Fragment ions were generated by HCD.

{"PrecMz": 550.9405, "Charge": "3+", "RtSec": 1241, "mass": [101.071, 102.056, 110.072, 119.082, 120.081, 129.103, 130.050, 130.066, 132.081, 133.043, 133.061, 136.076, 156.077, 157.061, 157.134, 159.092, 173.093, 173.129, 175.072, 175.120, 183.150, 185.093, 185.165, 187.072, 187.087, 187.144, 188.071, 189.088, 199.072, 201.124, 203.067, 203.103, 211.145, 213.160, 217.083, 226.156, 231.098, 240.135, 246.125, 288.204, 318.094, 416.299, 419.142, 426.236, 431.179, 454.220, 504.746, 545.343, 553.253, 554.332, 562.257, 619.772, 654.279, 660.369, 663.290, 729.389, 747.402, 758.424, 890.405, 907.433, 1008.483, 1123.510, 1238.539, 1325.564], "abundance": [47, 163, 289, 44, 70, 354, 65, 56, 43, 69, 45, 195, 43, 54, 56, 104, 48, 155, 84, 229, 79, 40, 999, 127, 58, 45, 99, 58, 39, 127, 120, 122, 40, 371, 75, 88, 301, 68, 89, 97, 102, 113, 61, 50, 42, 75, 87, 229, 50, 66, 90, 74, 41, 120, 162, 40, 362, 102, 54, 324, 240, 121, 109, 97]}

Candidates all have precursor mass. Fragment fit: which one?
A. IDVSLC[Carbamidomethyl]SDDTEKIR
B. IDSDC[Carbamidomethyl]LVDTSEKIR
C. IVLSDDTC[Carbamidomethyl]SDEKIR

The answer is IVLSDDTC[Carbamidomethyl]SDEKIR, option C.

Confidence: 99%
Matched peaks:
185.165  a2
213.160  b2
747.402  y6
907.433  y7
1008.483  y8
545.343  y4
175.120  y1
102.056  immonium E
663.290  y11^2
173.129  internal LS-CO
201.124  internal LS
1123.510  y9
203.067  internal SD
660.369  y5
416.299  y3
1238.539  y10
318.094  internal SDD
1325.564  y11
288.204  y2
562.257  y9^2
504.746  y8^2
175.072  internal SD-CO
217.083  internal DT
454.220  y7^2
619.772  y10^2
133.043  immonium C(cam)
419.142  internal SDDT
189.088  internal DT-CO
890.405  y7-NH3
553.253  y9-H2O^2
431.179  internal LSDD
654.279  y11-H2O^2
729.389  y6-H2O
199.072  internal DT-H2O